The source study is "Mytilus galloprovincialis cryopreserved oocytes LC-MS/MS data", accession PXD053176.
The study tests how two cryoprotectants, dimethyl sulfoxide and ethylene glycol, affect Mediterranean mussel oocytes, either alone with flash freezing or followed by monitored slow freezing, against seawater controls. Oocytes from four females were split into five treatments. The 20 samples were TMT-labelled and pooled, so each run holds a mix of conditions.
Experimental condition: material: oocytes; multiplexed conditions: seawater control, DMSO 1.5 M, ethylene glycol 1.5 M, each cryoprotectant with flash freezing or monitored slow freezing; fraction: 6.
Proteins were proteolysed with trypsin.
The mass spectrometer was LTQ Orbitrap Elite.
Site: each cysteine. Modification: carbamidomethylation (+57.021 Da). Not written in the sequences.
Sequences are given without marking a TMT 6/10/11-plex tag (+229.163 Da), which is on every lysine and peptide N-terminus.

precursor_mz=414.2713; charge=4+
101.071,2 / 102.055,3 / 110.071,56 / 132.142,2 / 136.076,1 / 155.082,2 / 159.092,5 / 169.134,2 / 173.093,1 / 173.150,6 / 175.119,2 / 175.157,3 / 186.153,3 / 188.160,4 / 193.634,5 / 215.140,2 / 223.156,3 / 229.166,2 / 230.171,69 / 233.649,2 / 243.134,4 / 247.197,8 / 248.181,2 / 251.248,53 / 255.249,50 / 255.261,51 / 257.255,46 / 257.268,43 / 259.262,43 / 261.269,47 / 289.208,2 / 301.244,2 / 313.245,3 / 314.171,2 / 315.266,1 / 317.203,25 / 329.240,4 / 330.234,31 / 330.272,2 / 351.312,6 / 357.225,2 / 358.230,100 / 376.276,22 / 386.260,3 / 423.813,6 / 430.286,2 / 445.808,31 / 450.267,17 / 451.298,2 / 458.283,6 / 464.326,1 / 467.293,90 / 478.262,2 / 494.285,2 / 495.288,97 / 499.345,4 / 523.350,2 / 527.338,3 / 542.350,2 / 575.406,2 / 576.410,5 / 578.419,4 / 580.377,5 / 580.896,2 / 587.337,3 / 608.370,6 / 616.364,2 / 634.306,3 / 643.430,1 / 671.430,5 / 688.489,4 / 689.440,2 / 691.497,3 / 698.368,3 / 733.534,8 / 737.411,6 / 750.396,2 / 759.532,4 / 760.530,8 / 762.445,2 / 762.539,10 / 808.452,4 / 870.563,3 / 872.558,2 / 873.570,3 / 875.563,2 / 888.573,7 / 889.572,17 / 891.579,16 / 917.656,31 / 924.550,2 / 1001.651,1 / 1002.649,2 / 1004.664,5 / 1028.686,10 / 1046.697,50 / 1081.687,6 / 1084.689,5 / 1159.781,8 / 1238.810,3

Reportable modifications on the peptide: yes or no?
The answer is no.

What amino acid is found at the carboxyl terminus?
It is lysine (K).

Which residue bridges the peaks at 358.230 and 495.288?
The observed gap, 137.058, agrees with the residue mass of histidine (H), 137.059.

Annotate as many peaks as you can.
101.07 is Q immonium; 102.06 is E immonium; 110.07 is H immonium; 215.14 is IE-CO internal; 230.17 is intact tag; 243.13 is IE internal; 314.17 is IEA internal; 330.23 is a1; 358.23 is b1; 376.28 is y1; 423.81 is y3++; 467.29 is a2; 478.26 is b2-NH3; 495.29 is b2; 580.38 is a3; 608.37 is b3; 671.43 is EALK internal; 733.53 is y2; 737.41 is b4; 808.45 is b5; 917.66 is y4; 1028.69 is y5-H2O; 1046.70 is y5; 1159.78 is y6

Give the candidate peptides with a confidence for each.
QHIEALKK - 0.99

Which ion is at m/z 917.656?
The signal at m/z 917.656 is annotated y4: the last 4 residues (ALKK), charge 1+.

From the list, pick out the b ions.
b1, b2, b3, b4 and b5.

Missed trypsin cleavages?
1: after K7.